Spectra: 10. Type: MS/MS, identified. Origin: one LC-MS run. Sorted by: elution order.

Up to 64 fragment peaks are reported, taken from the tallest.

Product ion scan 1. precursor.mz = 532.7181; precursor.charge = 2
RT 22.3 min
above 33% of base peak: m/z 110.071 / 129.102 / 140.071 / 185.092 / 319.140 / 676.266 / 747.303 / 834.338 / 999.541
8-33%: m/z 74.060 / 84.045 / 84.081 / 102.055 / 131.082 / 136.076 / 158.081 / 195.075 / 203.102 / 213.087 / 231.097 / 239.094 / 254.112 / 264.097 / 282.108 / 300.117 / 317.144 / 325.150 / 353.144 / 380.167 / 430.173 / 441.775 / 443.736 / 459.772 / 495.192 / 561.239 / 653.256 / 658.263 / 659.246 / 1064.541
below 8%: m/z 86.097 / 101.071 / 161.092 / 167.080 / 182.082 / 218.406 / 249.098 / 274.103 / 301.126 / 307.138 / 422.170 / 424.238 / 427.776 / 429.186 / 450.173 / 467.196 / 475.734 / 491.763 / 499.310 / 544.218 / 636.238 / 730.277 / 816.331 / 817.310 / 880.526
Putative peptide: ETSADNQHY
Confidence: 99%
Not ruled out: n/a
Ion assignments:
182.082,y1
319.140,y2
561.239,y4
676.266,y5
747.303,y6
834.338,y7
231.097,b2
429.186,y3-H2O
430.173,y3-NH3
544.218,y4-NH3
658.263,y5-H2O
659.246,y5-NH3
730.277,y6-NH3
816.331,y7-H2O
817.310,y7-NH3
213.087,b2-H2O
300.117,b3-H2O
102.055,a1
203.102,a2
274.103,internal SAD
380.167,internal NQH
495.192,internal DNQH
74.060,T immonium
84.045,E-H2O immonium
101.071,Q immonium
110.071,H immonium
136.076,Y immonium

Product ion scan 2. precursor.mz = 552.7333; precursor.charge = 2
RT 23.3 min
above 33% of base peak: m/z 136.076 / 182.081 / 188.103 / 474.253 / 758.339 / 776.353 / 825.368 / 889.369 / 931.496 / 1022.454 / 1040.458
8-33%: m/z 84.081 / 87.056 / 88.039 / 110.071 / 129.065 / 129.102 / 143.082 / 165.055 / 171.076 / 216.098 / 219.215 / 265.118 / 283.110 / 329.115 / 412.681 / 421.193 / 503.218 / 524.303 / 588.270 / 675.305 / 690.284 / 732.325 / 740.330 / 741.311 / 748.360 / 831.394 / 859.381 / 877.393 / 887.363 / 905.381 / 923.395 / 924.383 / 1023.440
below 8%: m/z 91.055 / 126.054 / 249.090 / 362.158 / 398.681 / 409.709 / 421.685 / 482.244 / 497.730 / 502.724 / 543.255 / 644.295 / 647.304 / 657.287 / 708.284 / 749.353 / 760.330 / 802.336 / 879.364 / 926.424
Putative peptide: NTSRESTM(ox)Y
Confidence: 99%
Not ruled out: n/a
Ion assignments:
182.081,y1
329.115,y2
802.336,y6
889.369,y7
216.098,b2
588.270,b5
675.305,b6
776.353,b7
923.395,b8
265.118,y2-CH4SO
825.368,y7-CH4SO
926.424,y8-CH4SO
657.287,b6-H2O
758.339,b7-H2O
905.381,b8-H2O
87.056,a1
188.103,a2
748.360,a7
249.090,internal TM(ox)
136.076,Y immonium

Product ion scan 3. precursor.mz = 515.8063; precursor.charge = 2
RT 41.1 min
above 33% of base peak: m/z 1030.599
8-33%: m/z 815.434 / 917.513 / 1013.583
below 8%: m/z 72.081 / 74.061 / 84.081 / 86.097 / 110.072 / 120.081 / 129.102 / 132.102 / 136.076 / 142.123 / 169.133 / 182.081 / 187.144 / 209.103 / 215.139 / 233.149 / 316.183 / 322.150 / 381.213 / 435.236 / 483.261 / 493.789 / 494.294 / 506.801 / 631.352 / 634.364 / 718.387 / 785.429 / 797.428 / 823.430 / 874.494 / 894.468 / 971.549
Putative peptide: KALSHLKSF
Confidence: 90%
Not ruled out: n/a
Ion assignments:
381.213,y3
494.294,y4
631.352,y5
316.183,y5++
718.387,y6
506.801,p-H2O++
1030.599,p
84.081,K-NH3 immonium
86.097,L/I immonium
110.072,H immonium
120.081,F immonium

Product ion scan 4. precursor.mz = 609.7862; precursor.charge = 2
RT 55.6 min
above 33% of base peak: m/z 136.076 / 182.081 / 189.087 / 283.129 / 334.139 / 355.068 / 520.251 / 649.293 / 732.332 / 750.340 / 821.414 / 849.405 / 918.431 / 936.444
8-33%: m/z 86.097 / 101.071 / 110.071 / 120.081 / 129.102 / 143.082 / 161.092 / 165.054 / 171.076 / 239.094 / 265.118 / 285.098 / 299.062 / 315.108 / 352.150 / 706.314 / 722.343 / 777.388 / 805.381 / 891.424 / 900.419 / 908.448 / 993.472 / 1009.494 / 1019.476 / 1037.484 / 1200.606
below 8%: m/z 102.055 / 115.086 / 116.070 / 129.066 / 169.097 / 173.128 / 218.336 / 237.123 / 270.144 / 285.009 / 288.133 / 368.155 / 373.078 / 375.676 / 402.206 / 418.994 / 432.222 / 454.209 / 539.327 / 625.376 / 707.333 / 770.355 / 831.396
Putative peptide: RTFDETVSTY
Confidence: 99%
Not ruled out: n/a
Ion assignments:
182.081,y1
283.129,y2
520.251,b4
649.293,b5
750.340,b6
375.676,b6++
849.405,b7
936.444,b8
1037.484,b9
265.118,y2-H2O
352.150,y3-H2O
732.332,b6-H2O
831.396,b7-H2O
918.431,b8-H2O
1019.476,b9-H2O
722.343,a6
821.414,a7
908.448,a8
1009.494,a9
161.092,internal ST-CO
171.076,internal ST-H2O
189.087,internal ST
102.055,E immonium
120.081,F immonium
136.076,Y immonium

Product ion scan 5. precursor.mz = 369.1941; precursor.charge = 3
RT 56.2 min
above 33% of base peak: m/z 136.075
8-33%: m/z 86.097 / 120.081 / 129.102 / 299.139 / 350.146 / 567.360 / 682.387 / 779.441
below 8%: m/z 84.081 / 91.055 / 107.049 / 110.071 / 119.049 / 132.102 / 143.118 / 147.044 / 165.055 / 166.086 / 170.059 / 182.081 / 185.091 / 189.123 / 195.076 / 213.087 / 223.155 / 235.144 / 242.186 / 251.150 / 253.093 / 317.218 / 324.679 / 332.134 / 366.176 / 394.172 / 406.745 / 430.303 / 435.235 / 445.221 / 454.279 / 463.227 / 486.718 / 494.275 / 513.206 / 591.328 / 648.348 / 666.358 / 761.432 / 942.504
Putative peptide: YYPDHIKGL
Confidence: 99%
Not ruled out: n/a
Ion assignments:
132.102,y1
189.123,y2
317.218,y3
430.303,y4
567.360,y5
682.387,y6
779.441,y7
942.504,y8
761.432,y7-H2O
299.139,a2
185.091,internal PD-CO
213.087,internal PD
223.155,internal HI-CO
242.186,internal IK
251.150,internal HI
253.093,internal DH
350.146,internal PDH
366.176,internal DHI
463.227,internal PDHI
494.275,internal DHIK
513.206,internal YPDH
591.328,internal PDHIK
648.348,internal PDHIKG
84.081,K-NH3 immonium
86.097,L/I immonium
110.071,H immonium
136.075,Y immonium

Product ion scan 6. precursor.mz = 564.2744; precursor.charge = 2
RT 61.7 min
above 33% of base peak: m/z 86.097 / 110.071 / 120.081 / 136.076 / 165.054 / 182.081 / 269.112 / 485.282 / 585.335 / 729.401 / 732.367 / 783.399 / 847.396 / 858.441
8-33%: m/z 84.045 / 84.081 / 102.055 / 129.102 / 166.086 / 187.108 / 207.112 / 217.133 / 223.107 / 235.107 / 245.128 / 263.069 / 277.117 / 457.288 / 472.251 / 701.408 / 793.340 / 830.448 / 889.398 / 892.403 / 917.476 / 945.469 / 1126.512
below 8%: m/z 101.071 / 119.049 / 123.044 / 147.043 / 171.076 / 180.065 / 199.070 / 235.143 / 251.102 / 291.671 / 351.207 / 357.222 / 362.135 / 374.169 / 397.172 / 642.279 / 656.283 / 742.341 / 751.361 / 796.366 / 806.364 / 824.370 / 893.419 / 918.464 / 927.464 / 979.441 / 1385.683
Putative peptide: RISDIM(ox)DVY
Confidence: 99%
Not ruled out: n/a
Ion assignments:
182.081,y1
357.222,b3
472.251,b4
585.335,b5
732.367,b6
847.396,b7
783.399,b7-CH4SO
362.135,internal M(ox)DV
86.097,L/I immonium
136.076,Y immonium
Probably mixed in: RLSQPFESY (2+, m/z 563.78): y2 269.112, b4 485.282, y5 642.279, b6 729.401, b7 858.441

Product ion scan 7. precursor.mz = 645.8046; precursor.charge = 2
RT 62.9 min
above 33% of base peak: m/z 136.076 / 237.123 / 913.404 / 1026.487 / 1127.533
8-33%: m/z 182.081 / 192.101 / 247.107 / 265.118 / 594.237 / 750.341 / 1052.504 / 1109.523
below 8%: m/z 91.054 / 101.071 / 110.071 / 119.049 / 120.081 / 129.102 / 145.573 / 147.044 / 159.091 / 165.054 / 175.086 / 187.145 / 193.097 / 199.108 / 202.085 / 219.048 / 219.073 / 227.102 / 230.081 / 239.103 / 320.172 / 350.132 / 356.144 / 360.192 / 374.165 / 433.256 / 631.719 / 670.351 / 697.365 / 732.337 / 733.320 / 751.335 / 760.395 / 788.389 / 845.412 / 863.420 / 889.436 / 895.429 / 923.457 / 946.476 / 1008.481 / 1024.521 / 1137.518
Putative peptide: YTLYRPEEGY
Confidence: 99%
Not ruled out: n/a
Ion assignments:
182.081,y1
239.103,y2
594.237,y5
750.341,y6
913.404,y7
1026.487,y8
1127.533,y9
265.118,b2
697.365,b5
923.457,b7
1052.504,b8
1109.523,b9
350.132,y3-H2O
732.337,y6-H2O
733.320,y6-NH3
1008.481,y8-H2O
247.107,b2-H2O
360.192,b3-H2O
237.123,a2
199.108,internal PE-CO
227.102,internal PE
320.172,internal YR
356.144,internal PEE
433.256,internal LYR
136.076,Y immonium

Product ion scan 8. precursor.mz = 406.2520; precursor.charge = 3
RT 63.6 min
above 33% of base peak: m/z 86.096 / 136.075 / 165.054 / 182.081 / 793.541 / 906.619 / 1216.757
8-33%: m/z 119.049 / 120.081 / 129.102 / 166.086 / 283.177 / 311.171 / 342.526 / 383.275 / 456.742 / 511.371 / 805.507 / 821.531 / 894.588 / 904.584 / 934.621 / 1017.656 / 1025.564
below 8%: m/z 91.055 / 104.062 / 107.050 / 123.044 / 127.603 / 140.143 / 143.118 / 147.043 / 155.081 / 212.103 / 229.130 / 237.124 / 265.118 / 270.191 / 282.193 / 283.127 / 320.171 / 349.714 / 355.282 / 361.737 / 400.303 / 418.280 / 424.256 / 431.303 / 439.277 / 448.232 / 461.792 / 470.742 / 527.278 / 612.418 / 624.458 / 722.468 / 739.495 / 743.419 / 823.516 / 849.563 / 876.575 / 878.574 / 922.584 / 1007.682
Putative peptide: RLLKPGGVLTY
Confidence: 99%
Not ruled out: n/a
Ion assignments:
182.081,y1
283.127,y2
270.191,b2
383.275,b3
511.371,b4
722.468,b7
361.737,b7++
821.531,b8
934.621,b9
265.118,y2-H2O
1017.656,b10-H2O
355.282,a3
793.541,a8
906.619,a9
212.103,internal PGG
283.177,internal KPG
311.171,internal PGGV
424.256,internal PGGVL
86.096,L/I immonium
136.075,Y immonium

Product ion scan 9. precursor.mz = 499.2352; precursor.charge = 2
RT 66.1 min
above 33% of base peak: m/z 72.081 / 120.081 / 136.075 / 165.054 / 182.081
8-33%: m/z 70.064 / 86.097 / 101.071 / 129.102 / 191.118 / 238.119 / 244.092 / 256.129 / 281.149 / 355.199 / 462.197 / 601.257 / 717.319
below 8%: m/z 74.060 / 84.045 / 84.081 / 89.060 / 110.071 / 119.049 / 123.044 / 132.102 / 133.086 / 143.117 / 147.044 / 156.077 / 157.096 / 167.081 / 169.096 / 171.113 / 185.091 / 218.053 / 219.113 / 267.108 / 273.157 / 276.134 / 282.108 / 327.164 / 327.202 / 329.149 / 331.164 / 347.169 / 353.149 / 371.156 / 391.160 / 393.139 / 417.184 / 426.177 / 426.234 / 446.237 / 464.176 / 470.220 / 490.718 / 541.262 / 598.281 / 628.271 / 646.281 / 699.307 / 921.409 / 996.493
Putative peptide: AFQDPSAVY
Confidence: 99%
Not ruled out: n/a
Ion assignments:
182.081,y1
281.149,y2
219.113,b2
347.169,b3
462.197,b4
646.281,b6
717.319,b7
628.271,b6-H2O
699.307,b7-H2O
191.118,a2
490.718,p-NH3++
143.117,internal AV-CO
157.096,internal PS-CO
167.081,internal PS-H2O
171.113,internal AV
185.091,internal PS
238.119,internal PSA-H2O
244.092,internal QD
256.129,internal PSA
276.134,internal FQ
355.199,internal PSAV
371.156,internal DPSA
391.160,internal FQD
70.064,P immonium
72.081,V immonium
84.045,Q-NH3 immonium
101.071,Q immonium
120.081,F immonium
136.075,Y immonium

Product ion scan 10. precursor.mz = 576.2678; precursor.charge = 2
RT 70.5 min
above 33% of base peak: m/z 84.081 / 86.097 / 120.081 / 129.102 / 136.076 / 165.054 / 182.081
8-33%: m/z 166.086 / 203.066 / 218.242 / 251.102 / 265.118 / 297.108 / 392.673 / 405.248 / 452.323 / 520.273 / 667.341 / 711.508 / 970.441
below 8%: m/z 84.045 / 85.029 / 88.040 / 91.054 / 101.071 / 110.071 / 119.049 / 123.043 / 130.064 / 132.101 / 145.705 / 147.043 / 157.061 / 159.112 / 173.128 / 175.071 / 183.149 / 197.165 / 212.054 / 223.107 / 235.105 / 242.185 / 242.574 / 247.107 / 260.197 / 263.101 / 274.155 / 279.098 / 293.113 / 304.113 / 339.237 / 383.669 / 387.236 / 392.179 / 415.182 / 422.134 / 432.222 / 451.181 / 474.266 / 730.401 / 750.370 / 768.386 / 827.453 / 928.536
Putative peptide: KYIDFTSDY
Confidence: 99%
Not ruled out: n/a
Ion assignments:
182.081,y1
297.108,y2
405.248,b3
520.273,b4
667.341,b5
768.386,b6
970.441,b8
279.098,y2-H2O
274.155,b2-H2O
387.236,b3-H2O
750.370,b6-H2O
175.071,internal SD-CO
203.066,internal SD
235.105,internal DF-CO
263.101,internal DF
304.113,internal TSD
392.179,internal YID
451.181,internal DFTS
84.081,K-NH3 immonium
86.097,L/I immonium
88.040,D immonium
120.081,F immonium
136.076,Y immonium

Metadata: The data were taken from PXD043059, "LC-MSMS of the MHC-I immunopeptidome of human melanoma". The biological material was derived from Homo sapiens. Sample conditions: extract: MHC class I immunoprecipitated peptides. The peptides were measured without protease digestion. Recorded on orbitrap.